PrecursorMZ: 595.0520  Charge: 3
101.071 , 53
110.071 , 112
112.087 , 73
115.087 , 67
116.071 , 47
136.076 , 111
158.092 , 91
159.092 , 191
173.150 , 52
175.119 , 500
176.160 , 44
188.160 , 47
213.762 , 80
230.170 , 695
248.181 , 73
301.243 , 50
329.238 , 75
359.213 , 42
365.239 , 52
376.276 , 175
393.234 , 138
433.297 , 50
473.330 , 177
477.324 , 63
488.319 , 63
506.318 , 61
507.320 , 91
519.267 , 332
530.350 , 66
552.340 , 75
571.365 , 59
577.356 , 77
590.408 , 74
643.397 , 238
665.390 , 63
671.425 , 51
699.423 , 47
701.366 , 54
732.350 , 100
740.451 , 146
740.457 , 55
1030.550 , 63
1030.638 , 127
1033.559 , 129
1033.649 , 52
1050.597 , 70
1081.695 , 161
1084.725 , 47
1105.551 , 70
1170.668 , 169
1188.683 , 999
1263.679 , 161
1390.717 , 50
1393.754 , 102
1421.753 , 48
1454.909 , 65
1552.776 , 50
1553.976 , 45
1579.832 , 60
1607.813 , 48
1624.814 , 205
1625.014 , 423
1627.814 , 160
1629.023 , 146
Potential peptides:
  [+229.1629]-VLEQHK[+229.1629]LTK[+229.1629]: fairly high
PTMs: a TMT 6/10/11-plex tag on the N-terminus, a TMT 6/10/11-plex tag on K6 and a TMT 6/10/11-plex tag on K9; Elemental formula: C73[13C]12H146N17[15N]3O20; Calculated monoisotopic mass: 1782.1336 Da; Share of listed intensity explained: 19%; Bond coverage: 6 of 8; Protein match: Radixin (RDX, P35241); Location: 157-165; Neutral mass: 1782.134 Da; Residues whose order the peaks leave open: L2-E3, H5-K6
Peaks accounted for:
| m/z | ion |
|---|---|
| 230.170 | intact tag |
| 376.276 | y1 |
| 110.071 | Imm-H |
| 329.238 | b1 |
| 590.408 | y3 |
| 1454.909 | y8 |
| 477.324 | y2 |
| 571.365 | b3 |
| 101.071 | Imm-Q |
| 671.425 | a4 |
| 301.243 | a1 |
| 1084.725 | y5 |
| 699.423 | b4 |

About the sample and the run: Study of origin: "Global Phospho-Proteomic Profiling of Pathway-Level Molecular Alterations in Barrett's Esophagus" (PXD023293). Source organism: Homo sapiens. The sample: material: esophageal biopsy; multiplexed: Barrett's esophagus, paired adjacent normal and non-Barrett's control biopsies. The peptides result from digestion with trypsin. Analysis was carried out on Q Exactive HF-X. Multiply charged fragments may be listed at their singly charged m/z, since the data were charge-deconvoluted.